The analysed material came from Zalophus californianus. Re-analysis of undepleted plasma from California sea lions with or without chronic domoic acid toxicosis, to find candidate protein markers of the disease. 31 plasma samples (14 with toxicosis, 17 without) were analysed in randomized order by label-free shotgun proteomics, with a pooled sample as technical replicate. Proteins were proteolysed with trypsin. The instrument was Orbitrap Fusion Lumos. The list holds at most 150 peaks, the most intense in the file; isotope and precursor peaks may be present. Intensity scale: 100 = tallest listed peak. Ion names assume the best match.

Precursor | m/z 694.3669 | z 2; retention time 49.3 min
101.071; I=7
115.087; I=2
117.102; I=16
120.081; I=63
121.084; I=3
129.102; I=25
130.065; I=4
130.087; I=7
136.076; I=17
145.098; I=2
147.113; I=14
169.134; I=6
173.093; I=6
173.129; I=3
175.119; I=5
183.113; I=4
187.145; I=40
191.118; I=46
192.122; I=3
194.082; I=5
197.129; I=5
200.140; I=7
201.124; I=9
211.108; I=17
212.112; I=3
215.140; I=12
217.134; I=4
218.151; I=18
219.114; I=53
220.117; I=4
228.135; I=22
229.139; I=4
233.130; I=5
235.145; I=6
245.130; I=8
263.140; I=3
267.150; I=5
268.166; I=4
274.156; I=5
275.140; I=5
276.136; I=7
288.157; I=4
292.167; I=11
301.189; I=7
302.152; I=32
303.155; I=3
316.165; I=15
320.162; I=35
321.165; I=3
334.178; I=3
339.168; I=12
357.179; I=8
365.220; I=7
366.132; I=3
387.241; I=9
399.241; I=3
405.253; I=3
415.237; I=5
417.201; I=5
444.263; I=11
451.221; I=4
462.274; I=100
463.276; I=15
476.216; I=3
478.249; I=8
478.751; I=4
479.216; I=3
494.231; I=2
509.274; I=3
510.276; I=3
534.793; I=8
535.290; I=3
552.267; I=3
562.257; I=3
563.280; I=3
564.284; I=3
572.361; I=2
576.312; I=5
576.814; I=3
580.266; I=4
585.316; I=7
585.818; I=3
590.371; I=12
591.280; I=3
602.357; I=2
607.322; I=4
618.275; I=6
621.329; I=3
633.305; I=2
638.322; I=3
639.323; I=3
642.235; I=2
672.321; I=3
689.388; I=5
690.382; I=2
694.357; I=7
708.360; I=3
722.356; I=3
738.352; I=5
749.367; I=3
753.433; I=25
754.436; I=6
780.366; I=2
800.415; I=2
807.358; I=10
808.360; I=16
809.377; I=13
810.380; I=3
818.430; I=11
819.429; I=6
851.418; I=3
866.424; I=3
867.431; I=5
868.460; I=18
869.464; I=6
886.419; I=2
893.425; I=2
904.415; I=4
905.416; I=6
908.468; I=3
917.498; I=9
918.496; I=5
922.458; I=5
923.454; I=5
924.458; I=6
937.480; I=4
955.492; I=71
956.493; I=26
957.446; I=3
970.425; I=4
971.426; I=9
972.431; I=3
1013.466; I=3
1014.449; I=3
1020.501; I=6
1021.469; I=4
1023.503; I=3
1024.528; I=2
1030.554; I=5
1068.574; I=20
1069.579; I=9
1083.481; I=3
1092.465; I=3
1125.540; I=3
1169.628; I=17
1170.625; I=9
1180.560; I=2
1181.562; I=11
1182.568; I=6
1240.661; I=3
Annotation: 147.113 = y1 +K; 218.151 = y2 +A; 365.220 = y3 +F; 462.274 = y4 +P; 590.371 = y5 +K; 753.433 = y6 +Y; 868.460 = y7 +D; 955.492 = y8 +S; 478.249 = y8++; 1068.574 = y9 +L; 534.793 = y9++; 1169.628 = y10 +T; 585.316 = y10++; 1240.661 = y11 +A; 219.114 = b2 +FA; 320.162 = b3 +T; 129.102 = y1-H2O; 130.087 = y1-NH3; 200.140 = y2-H2O; 201.124 = y2-NH3; 444.263 = y4-H2O; 937.480 = y8-H2O; 576.312 = y10-H2O++; 302.152 = b3-H2O; 415.237 = b4-H2O; 780.366 = b7-H2O; 191.118 = a2; 292.167 = a3; 145.098 = int. AT-CO; 173.093 = int. AT; 187.145 = int. TL-CO; 197.129 = int. TL-H2O; 215.140 = int. TL; 217.134 = int. PF-CO; 245.130 = int. PF; 316.165 = int. PFA; 366.132 = int. SDY; 417.201 = int. TLSD; 479.216 = int. LSDY; 120.081 = F immonium; 136.076 = Y immonium; 121.084 = F immonium isotope; 192.122 = a2 isotope; 220.117 = b2 isotope; 303.155 = b3-H2O isotope; 321.165 = b3 isotope; 463.276 = y4 isotope; 478.751 = y8++ isotope; 535.290 = y9++ isotope; 576.814 = y10-H2O++ isotope; 585.818 = y10++ isotope; 754.436 = y6 isotope; 869.464 = y7 isotope; 956.493 = y8 isotope; 1069.579 = y9 isotope; 1170.625 = y10 isotope
First choice: FATLSDYKPFAK - almost certain
Modifications: none | Theoretical neutral mass: 1386.7184 Da | Error: +0.6 ppm | Bond coverage: 11 of 11 | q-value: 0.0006 | From protein: Beta-2-glycoprotein 1 (APOH, A0A6J2FP10) | Species: Zalophus californianus | Precursor neutral mass: 1386.719 Da | Stretches of unproven order: none